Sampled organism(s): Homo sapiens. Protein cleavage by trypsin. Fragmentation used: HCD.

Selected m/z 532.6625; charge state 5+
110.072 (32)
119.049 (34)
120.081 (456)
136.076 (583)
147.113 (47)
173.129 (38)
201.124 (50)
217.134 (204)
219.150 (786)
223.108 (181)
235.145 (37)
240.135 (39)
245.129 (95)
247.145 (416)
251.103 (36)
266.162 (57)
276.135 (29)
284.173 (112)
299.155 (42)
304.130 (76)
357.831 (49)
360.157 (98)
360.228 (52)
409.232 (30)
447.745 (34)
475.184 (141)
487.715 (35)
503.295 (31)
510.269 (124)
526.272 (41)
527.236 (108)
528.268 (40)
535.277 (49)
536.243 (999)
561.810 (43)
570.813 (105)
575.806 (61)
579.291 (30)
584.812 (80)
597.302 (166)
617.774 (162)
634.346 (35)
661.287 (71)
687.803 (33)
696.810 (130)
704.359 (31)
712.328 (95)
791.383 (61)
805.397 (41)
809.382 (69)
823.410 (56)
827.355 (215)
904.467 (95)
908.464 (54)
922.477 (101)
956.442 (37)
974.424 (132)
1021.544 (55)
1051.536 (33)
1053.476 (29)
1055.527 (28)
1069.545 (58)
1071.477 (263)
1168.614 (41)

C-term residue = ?
That is lysine (K).

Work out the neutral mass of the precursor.
With 1.00728 as the proton mass, (m/z − 1.00728) × 5 = 2658.276 Da.

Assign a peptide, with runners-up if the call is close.
1. FVLSGNLHGGSVVASYPFDDSPEHK (confidence 99%)

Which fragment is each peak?
147.11 -> y(1) +K | 284.17 -> y(2) +H | 510.27 -> y(4) +PE | 597.30 -> y(5) +S | 299.16 -> y(5)++ | 712.33 -> y(6) +D | 827.36 -> y(7) +D | 974.42 -> y(8) +F | 487.72 -> y(8)++ | 1071.48 -> y(9) +P | 536.24 -> y(9)++ | 357.83 -> y(9)+++ | 617.77 -> y(10)++ +Y | 661.29 -> y(11)++ +S | 696.81 -> y(12)++ +A | 247.15 -> b(2) +FV | 360.23 -> b(3) +L | 1069.55 -> b(11) | 535.28 -> b(11)++ | 1168.61 -> b(12) +V | 584.81 -> b(12)++ | 634.35 -> b(13)++ +V | 266.16 -> y(2)-H2O | 579.29 -> y(5)-H2O | 1053.48 -> y(9)-H2O | 527.24 -> y(9)-H2O++ | 687.80 -> y(12)-H2O++ | 908.46 -> b(9)-NH3 | 1051.54 -> b(11)-H2O | 526.27 -> b(11)-H2O++ | 575.81 -> b(12)-H2O++ | 219.15 -> a(2) | 173.13 -> int LS-CO | 201.12 -> int LS | 217.13 -> int PF-CO | 223.11 -> int SY-CO | 245.13 -> int PF | 251.10 -> int SY | 360.16 -> int PFD | 475.18 -> int PFDD | 110.07 -> immonium H | 120.08 -> immonium F | 136.08 -> immonium Y

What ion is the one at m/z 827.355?
At m/z 827.355 the ion is y(7), which denotes the last 7 residues (DDSPEHK), charge 1+.

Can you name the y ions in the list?
y1, y2, y4, y5, y6, y7, y8, y9, y10, y11 and y12.

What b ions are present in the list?
b2, b3, b11, b12 and b13.

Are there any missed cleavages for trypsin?
It has none.